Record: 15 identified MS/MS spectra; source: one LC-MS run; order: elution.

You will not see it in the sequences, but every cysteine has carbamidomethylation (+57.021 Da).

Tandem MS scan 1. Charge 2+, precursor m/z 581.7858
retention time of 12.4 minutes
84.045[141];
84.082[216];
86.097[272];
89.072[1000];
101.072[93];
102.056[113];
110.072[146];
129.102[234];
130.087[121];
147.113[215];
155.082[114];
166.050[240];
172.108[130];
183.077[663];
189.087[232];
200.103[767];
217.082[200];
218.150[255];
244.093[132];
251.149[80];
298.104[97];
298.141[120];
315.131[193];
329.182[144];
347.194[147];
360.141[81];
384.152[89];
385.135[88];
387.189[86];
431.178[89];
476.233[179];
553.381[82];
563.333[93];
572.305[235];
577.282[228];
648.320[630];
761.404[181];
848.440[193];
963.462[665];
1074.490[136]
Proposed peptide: AQDSIATEEAK, probability 0.99
Molecular formula: C47H79N13O21; Calculated monoisotopic mass: 1161.5513 Da; Mass error: +4.9 ppm; Matched intensity: 72%; Residues whose order the peaks leave open: A1-Q2
Peaks accounted for:
| m/z | ion |
|---|---|
| 84.045 | immonium E-H2O |
| 84.082 | immonium K-NH3 |
| 86.097 | immonium L/I |
| 101.072 | immonium Q |
| 102.056 | immonium E |
| 129.102 | y1-H2O |
| 130.087 | y1-NH3 |
| 147.113 | y1 |
| 172.108 | a2 |
| 183.077 | b2-NH3 |
| 200.103 | b2 |
| 218.150 | y2 |
| 244.093 | int. QD |
| 298.104 | b3-NH3 |
| 315.131 | b3 |
| 329.182 | y3-H2O |
| 347.194 | y3 |
| 360.141 | int. TEE |
| 384.152 | b4-H2O |
| 385.135 | b4-NH3 |
| 387.189 | int. DSIA |
| 431.178 | int. ATEE |
| 476.233 | y4 |
| 577.282 | y5 |
| 648.320 | y6 |
| 761.404 | y7 |
| 848.440 | y8 |
| 963.462 | y9 |
| 1074.490 | y10-NH3 |

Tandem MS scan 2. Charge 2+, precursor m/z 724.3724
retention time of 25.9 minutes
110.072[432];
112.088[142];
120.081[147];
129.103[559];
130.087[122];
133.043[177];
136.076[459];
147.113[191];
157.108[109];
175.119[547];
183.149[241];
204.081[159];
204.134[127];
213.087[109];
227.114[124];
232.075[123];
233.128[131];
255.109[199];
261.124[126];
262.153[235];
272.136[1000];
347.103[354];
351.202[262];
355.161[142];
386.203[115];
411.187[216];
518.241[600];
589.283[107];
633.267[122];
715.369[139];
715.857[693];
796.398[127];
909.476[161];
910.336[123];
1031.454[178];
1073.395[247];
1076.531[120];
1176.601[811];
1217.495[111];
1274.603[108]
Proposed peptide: RDPENAILYSNR, probability 0.90
Molecular formula: C61H98N20O21; Calculated monoisotopic mass: 1446.7215 Da; Mass error: +6.0 ppm; Matched intensity: 45%; Residues whose order the peaks leave open: R1-D2, P3-I7, Y9-N11
Peaks accounted for:
| m/z | ion |
|---|---|
| 112.088 | immonium R-NH3 |
| 136.076 | immonium Y |
| 157.108 | y1-H2O |
| 175.119 | y1 |
| 213.087 | int. DP |
| 255.109 | b2-NH3 |
| 272.136 | b2 |
| 715.369 | prec-H2O++ |
| 715.857 | prec-NH3++ |
| 796.398 | b7 |
| 909.476 | b8 |
| 1176.601 | y10 |
| 1274.603 | y11-NH3 |

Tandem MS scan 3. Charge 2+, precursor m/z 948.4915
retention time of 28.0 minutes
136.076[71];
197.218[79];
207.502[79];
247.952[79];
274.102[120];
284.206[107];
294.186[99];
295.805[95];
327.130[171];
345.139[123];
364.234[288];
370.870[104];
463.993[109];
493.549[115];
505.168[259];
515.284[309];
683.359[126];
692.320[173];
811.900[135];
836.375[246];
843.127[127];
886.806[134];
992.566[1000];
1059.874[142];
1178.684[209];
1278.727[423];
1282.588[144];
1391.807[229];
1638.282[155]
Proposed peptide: DASACITGKPIVSGGIHGR, probability 0.90
Molecular formula: C79H134N26O26S; Calculated monoisotopic mass: 1894.9683 Da; Mass error: +0.1 ppm; Matched intensity: 45%; Residues whose order the peaks leave open: D1-S3, T7-K9, P10-V12, S13-R19
Peaks accounted for:
| m/z | ion |
|---|---|
| 274.102 | b3 |
| 327.130 | b4-H2O |
| 345.139 | b4 |
| 505.168 | b5 |
| 683.359 | y7 |
| 992.566 | y10 |
| 1278.727 | y13 |
| 1391.807 | y14 |

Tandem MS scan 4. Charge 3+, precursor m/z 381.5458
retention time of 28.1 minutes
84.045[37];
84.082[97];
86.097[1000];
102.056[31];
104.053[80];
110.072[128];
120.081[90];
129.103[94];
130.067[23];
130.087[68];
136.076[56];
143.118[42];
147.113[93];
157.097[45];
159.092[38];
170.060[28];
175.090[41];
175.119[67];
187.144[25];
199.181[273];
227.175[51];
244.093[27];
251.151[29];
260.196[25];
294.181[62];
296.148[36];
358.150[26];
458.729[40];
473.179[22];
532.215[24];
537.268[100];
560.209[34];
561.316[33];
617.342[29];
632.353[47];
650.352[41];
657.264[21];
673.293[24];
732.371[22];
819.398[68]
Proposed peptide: LLPSDGYHIK, probability 0.99
Molecular formula: C53H83N13O15; Calculated monoisotopic mass: 1141.6132 Da; Mass error: +2.1 ppm; Matched intensity: 69%; Residues whose order the peaks leave open: G6-H8
Peaks accounted for:
| m/z | ion |
|---|---|
| 84.082 | immonium K-NH3 |
| 86.097 | immonium L/I |
| 110.072 | immonium H |
| 129.103 | y1-H2O |
| 130.087 | y1-NH3 |
| 136.076 | immonium Y |
| 147.113 | y1 |
| 199.181 | a2 |
| 227.175 | b2 |
| 251.151 | int. HI |
| 260.196 | y2 |
| 358.150 | int. GYH |
| 458.729 | y8++ |
| 473.179 | int. DGYH |
| 617.342 | y5 |
| 657.264 | int. PSDGYH |
| 732.371 | y6 |
| 819.398 | y7 |

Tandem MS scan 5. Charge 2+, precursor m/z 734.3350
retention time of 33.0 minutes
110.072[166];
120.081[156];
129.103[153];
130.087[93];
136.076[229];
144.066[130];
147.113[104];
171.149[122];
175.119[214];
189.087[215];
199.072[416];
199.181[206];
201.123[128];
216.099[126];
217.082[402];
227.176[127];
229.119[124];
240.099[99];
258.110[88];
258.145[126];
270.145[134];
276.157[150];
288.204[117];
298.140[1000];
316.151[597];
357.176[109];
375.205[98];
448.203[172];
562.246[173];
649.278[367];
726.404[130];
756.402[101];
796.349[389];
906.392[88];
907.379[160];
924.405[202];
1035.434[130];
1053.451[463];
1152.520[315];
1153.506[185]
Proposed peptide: DTVVEQFSNGDEK, probability 0.99
Molecular formula: C61H94N16O26; Calculated monoisotopic mass: 1466.6525 Da; Mass error: +2.0 ppm; Matched intensity: 75%; Residues whose order the peaks leave open: D1-T2, G10-D11
Peaks accounted for:
| m/z | ion |
|---|---|
| 120.081 | immonium F |
| 129.103 | y1-H2O |
| 130.087 | y1-NH3 |
| 147.113 | y1 |
| 189.087 | a2 |
| 199.072 | b2-H2O |
| 201.123 | int. TV |
| 217.082 | b2 |
| 229.119 | int. VE |
| 240.099 | int. EQ-H2O |
| 258.110 | int. EQ |
| 258.145 | y2-H2O |
| 276.157 | y2 |
| 298.140 | b3-H2O |
| 316.151 | b3 |
| 357.176 | int. VEQ |
| 448.203 | y4 |
| 562.246 | y5 |
| 649.278 | y6 |
| 796.349 | y7 |
| 906.392 | y8-H2O |
| 907.379 | y8-NH3 |
| 924.405 | y8 |
| 1035.434 | y9-H2O |
| 1053.451 | y9 |
| 1152.520 | y10 |

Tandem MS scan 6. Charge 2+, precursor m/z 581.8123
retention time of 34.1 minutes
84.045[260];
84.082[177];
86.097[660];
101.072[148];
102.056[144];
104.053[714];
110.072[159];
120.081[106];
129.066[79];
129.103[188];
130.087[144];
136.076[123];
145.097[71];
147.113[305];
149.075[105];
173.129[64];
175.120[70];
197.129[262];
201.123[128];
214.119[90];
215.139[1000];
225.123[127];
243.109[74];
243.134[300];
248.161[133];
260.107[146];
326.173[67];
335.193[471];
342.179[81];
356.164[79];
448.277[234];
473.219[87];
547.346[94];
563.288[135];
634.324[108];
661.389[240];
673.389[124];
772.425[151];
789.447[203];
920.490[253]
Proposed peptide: ELMQNVISTK, probability 0.99
Molecular formula: C49H87N13O17S; Calculated monoisotopic mass: 1161.6064 Da; Mass error: +3.2 ppm; Matched intensity: 83%; Residues whose order the peaks leave open: E1-L2
Peaks accounted for:
| m/z | ion |
|---|---|
| 84.045 | immonium E-H2O |
| 84.082 | immonium K-NH3 |
| 86.097 | immonium L/I |
| 101.072 | immonium Q |
| 102.056 | a1 |
| 104.053 | immonium M |
| 129.103 | y1-H2O |
| 130.087 | y1-NH3 |
| 147.113 | y1 |
| 173.129 | int. IS-CO |
| 201.123 | int. IS |
| 214.119 | int. NV |
| 215.139 | a2 |
| 225.123 | b2-H2O |
| 243.109 | int. QN |
| 243.134 | b2 |
| 248.161 | y2 |
| 260.107 | int. MQ |
| 335.193 | y3 |
| 342.179 | int. QNV |
| 356.164 | b3-H2O |
| 448.277 | y4 |
| 473.219 | int. MQNV |
| 547.346 | y5 |
| 661.389 | y6 |
| 772.425 | y7-NH3 |
| 789.447 | y7 |
| 920.490 | y8 |

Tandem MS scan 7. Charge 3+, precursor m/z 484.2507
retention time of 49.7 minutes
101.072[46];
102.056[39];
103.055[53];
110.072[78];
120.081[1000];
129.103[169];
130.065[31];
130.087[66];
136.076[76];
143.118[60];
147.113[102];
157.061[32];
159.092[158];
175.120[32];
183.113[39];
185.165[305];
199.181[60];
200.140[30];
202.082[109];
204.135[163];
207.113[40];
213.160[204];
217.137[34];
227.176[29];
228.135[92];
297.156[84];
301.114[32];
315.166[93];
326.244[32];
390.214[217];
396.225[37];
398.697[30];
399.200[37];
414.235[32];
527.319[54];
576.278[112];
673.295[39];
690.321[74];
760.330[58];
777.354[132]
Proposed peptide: IVLNSFSNGEWGK, probability 0.99
Molecular formula: C66H99N17O20; Calculated monoisotopic mass: 1449.7252 Da; Mass error: +3.5 ppm; Matched intensity: 83%; Residues whose order the peaks leave open: I1-V2, N4-S5, G9-E10
Peaks accounted for:
| m/z | ion |
|---|---|
| 102.056 | immonium E |
| 120.081 | immonium F |
| 129.103 | y1-H2O |
| 130.087 | y1-NH3 |
| 147.113 | y1 |
| 159.092 | immonium W |
| 185.165 | a2 |
| 200.140 | int. LN-CO |
| 202.082 | int. NS |
| 204.135 | y2 |
| 213.160 | b2 |
| 228.135 | int. LN |
| 297.156 | int. LNS-H2O |
| 301.114 | int. NGE |
| 315.166 | int. LNS |
| 326.244 | b3 |
| 390.214 | y3 |
| 414.235 | int. VLNS |
| 527.319 | b5 |
| 576.278 | y5 |
| 673.295 | y6-NH3 |
| 690.321 | y6 |
| 760.330 | y7-NH3 |
| 777.354 | y7 |

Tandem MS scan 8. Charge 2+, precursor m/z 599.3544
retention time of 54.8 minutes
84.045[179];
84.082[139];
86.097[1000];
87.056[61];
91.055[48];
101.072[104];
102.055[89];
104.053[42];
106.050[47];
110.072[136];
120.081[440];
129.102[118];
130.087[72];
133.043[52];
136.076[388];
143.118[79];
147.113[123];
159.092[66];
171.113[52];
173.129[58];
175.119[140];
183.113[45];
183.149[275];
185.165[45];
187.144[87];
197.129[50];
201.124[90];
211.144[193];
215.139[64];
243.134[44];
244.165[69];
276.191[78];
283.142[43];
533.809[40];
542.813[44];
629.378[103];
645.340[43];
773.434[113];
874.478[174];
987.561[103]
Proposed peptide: LPLTGSPFPLR, probability 0.99
Molecular formula: C57H92N14O14; Calculated monoisotopic mass: 1196.6917 Da; Mass error: +2.1 ppm; Matched intensity: 55%; Residues whose order the peaks leave open: G5-S6, P7-L10
Peaks accounted for:
| m/z | ion |
|---|---|
| 86.097 | immonium L/I |
| 120.081 | immonium F |
| 175.119 | y1 |
| 183.149 | a2 |
| 187.144 | int. LT-CO |
| 197.129 | int. LT-H2O |
| 211.144 | b2 |
| 215.139 | int. LT |
| 533.809 | y10-H2O++ |
| 542.813 | y10++ |
| 629.378 | y5 |
| 773.434 | y7 |
| 874.478 | y8 |
| 987.561 | y9 |

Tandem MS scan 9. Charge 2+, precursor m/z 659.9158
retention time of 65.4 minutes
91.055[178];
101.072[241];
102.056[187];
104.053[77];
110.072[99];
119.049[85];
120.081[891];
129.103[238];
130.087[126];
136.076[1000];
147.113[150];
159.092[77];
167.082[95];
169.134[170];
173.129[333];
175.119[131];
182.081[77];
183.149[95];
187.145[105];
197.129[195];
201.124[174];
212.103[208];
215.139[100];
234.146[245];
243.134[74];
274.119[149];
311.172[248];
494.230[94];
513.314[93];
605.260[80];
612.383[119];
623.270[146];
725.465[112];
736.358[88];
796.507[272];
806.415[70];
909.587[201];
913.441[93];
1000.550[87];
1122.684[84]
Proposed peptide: VPNVIALVGLPAR, probability 0.99
Molecular formula: C61H107N17O15; Calculated monoisotopic mass: 1317.8133 Da; Mass error: +2.9 ppm; Matched intensity: 21%; Residues whose order the peaks leave open: V1-P2, G9-A12
Peaks accounted for:
| m/z | ion |
|---|---|
| 169.134 | a2 |
| 175.119 | y1 |
| 197.129 | b2 |
| 311.172 | b3 |
| 513.314 | y5 |
| 612.383 | y6 |
| 725.465 | y7 |
| 796.507 | y8 |
| 909.587 | y9 |

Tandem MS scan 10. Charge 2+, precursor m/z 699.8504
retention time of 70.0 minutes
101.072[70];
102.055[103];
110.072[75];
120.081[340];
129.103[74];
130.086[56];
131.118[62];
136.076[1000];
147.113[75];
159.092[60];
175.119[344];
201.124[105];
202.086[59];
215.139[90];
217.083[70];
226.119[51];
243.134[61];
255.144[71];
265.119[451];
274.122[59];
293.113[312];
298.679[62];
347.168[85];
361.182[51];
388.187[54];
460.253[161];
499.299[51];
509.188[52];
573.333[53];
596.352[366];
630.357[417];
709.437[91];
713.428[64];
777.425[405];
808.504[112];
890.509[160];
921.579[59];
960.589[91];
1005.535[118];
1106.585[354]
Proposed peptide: YETDLFGILGDR, probability 0.99
Molecular formula: C63H95N15O21; Calculated monoisotopic mass: 1397.6827 Da; Mass error: +2.5 ppm; Matched intensity: 69%; Residues whose order the peaks leave open: Y1-E2, G10-D11
Peaks accounted for:
| m/z | ion |
|---|---|
| 102.055 | immonium E |
| 120.081 | immonium F |
| 136.076 | immonium Y |
| 175.119 | y1 |
| 217.083 | int. TD |
| 265.119 | a2 |
| 293.113 | b2 |
| 347.168 | y3 |
| 460.253 | y4 |
| 509.188 | b4 |
| 573.333 | y5 |
| 630.357 | y6 |
| 777.425 | y7 |
| 890.509 | y8 |
| 1005.535 | y9 |
| 1106.585 | y10 |

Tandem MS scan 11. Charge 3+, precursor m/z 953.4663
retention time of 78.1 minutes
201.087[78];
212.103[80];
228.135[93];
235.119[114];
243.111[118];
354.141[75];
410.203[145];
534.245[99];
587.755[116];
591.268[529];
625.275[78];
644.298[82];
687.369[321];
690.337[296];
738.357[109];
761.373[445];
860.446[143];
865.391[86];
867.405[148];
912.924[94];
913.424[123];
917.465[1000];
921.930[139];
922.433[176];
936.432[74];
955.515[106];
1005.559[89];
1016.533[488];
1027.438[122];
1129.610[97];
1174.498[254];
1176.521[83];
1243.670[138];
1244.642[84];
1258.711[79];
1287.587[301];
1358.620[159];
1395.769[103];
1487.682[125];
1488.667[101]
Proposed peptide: HPDQFIECFIAEQNLVGVAVGAQCR, probability 0.99
Molecular formula: C124H192N36O38S2; Calculated monoisotopic mass: 2857.3640 Da; Mass error: +4.6 ppm; Matched intensity: 81%; Residues whose order the peaks leave open: H1-P2, D3-F5, A22-R25
Peaks accounted for:
| m/z | ion |
|---|---|
| 201.087 | int. AE |
| 228.135 | int. NL |
| 235.119 | b2 |
| 243.111 | int. QN |
| 534.245 | y4 |
| 587.755 | b9++ |
| 591.268 | y5 |
| 625.275 | b5 |
| 644.298 | b10++ |
| 690.337 | y6 |
| 738.357 | b6 |
| 761.373 | y7 |
| 860.446 | y8 |
| 865.391 | b14++ |
| 867.405 | b7 |
| 912.924 | b15-H2O++ |
| 913.424 | b15-NH3++ |
| 917.465 | y9 |
| 921.930 | b15++ |
| 922.433 | b15++ isotope |
| 1016.533 | y10 |
| 1027.438 | b8 |
| 1129.610 | y11 |
| 1174.498 | b9 |
| 1243.670 | y12 |
| 1287.587 | b10 |
| 1358.620 | b11 |
| 1487.682 | b12 |

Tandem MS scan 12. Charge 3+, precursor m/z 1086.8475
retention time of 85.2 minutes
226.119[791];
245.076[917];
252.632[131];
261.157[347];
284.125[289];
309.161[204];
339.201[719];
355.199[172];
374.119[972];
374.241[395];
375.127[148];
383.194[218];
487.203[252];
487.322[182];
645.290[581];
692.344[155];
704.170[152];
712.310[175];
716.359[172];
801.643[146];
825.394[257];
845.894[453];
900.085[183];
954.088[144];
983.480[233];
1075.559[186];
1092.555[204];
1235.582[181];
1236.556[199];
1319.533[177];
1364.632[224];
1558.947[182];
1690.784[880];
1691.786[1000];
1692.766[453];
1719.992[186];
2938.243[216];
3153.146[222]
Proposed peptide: DEEIPQIPDAVFDVPTGAECDDMNLLLNK, probability 0.90
Molecular formula: C140H220N34O51S2; Calculated monoisotopic mass: 3257.5108 Da; Mass error: +3.0 ppm; Matched intensity: 72%; Residues whose order the peaks leave open: D1-E2, P5-Q6, P8-V14, P15-A18, D21-L25, N28-K29
Peaks accounted for:
| m/z | ion |
|---|---|
| 226.119 | int. PQ |
| 245.076 | b2 |
| 261.157 | y2 |
| 284.125 | int. PDA |
| 339.201 | int. IPQ |
| 355.199 | int. VPTG |
| 374.119 | b3 |
| 374.241 | y3 |
| 383.194 | int. PDAV |
| 487.203 | b4 |
| 487.322 | y4 |
| 645.290 | int. PDAVFD |
| 712.310 | b6 |
| 825.394 | b7 |
| 845.894 | y15++ |
| 1075.559 | y9 |
| 1235.582 | y10 |
| 1364.632 | y11 |
| 1690.784 | y15 |
| 1691.786 | y15 isotope |

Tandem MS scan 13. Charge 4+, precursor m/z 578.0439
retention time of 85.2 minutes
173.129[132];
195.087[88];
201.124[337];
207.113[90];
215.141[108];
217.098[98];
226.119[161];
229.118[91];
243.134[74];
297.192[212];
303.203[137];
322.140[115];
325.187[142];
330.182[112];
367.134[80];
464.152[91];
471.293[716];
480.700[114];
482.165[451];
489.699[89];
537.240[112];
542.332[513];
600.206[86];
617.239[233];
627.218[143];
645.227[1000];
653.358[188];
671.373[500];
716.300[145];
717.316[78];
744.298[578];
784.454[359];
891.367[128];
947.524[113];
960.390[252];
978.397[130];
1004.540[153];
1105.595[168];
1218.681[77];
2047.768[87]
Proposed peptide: HGGDDYVFSLLTGYLEAPAGVK, probability 0.99
Molecular formula: C106H157N25O33; Calculated monoisotopic mass: 2308.1376 Da; Mass error: +3.9 ppm; Matched intensity: 87%; Residues whose order the peaks leave open: H1-G2, G3-D4, P18-A19, G20-K22
Peaks accounted for:
| m/z | ion |
|---|---|
| 173.129 | int. SL-CO |
| 195.087 | b2 |
| 201.124 | int. SL |
| 215.141 | int. LT |
| 226.119 | int. PAG |
| 243.134 | int. LE |
| 303.203 | y3 |
| 322.140 | int. TGY |
| 325.187 | int. PAGV |
| 367.134 | b4 |
| 464.152 | b5-H2O |
| 471.293 | y5 |
| 480.700 | b9-H2O++ |
| 482.165 | b5 |
| 489.699 | b9++ |
| 537.240 | b10-H2O++ |
| 542.332 | y6 |
| 627.218 | b6-H2O |
| 645.227 | b6 |
| 653.358 | y7-H2O |
| 671.373 | y7 |
| 716.300 | a7 |
| 744.298 | b7 |
| 784.454 | y8 |
| 891.367 | b8 |
| 947.524 | y9 |
| 960.390 | b9-H2O |
| 978.397 | b9 |
| 1004.540 | y10 |
| 1105.595 | y11 |
| 1218.681 | y12 |

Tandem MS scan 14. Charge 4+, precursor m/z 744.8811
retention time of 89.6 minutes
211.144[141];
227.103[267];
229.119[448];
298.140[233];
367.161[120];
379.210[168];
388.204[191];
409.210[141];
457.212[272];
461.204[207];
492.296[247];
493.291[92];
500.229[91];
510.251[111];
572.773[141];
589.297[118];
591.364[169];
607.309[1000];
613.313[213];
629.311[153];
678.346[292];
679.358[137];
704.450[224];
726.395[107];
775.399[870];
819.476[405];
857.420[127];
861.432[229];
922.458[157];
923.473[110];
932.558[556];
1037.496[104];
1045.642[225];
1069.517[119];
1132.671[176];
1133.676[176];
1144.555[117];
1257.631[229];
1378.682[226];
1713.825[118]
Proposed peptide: EVLPEASFIFTNHIPLMDFPAPTFDK, probability 0.90
Molecular formula: C141H206N30O39S; Calculated monoisotopic mass: 2975.4779 Da; Mass error: +5.8 ppm; Matched intensity: 47%; Residues whose order the peaks leave open: E1-V2, L3-I14, P15-M17, D18-F19, F24-K26
Peaks accounted for:
| m/z | ion |
|---|---|
| 229.119 | b2 |
| 298.140 | int. PEA |
| 388.204 | y7++ |
| 409.210 | y3 |
| 457.212 | int. PLMD |
| 461.204 | int. PTFD |
| 500.229 | int. FTNH |
| 510.251 | y4 |
| 589.297 | y5-H2O |
| 607.309 | y5 |
| 678.346 | y6 |
| 775.399 | y7 |
| 1037.496 | y9 |
| 1378.682 | y12 |
Further peaks fit a co-eluting peptide: LGANSLLDLVIFGR/2 at m/z 744.44, with y3 379.210, y4 492.296, y5 591.364, y6 704.450, y7 819.476, y8 932.558, y9 1045.642, y10 1132.671

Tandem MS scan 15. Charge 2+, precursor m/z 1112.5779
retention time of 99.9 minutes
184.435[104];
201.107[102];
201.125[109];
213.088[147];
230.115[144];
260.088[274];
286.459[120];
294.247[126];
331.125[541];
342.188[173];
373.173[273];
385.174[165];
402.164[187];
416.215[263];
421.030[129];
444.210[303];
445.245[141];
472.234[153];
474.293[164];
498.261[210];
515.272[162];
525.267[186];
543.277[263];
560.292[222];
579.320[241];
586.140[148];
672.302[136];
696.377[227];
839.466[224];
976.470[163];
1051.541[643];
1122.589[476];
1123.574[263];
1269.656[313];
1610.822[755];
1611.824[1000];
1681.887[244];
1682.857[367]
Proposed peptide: ASGDLVAPMLFAPDLFFGDLK, probability 0.90
Molecular formula: C105H158N22O29S; Calculated monoisotopic mass: 2223.1286 Da; Mass error: +5.7 ppm; Matched intensity: 66%; Residues whose order the peaks leave open: A1-D4, P8-L10, P13-D14, L15-F16, F17-K21
Peaks accounted for:
| m/z | ion |
|---|---|
| 213.088 | int. PD |
| 260.088 | int. SGD |
| 331.125 | b4 |
| 342.188 | int. PML |
| 373.173 | int. SGDL |
| 416.215 | a5 |
| 444.210 | b5 |
| 525.267 | b6-H2O |
| 543.277 | b6 |
| 560.292 | int. PMLFA |
| 579.320 | y5 |
| 839.466 | y7 |
| 1051.541 | y9 |
| 1122.589 | y10 |
| 1269.656 | y11 |
| 1610.822 | y14 |
| 1611.824 | y14 isotope |
| 1681.887 | y15 |

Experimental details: For digestion, trypsin was used. Fragmentation type: HCD.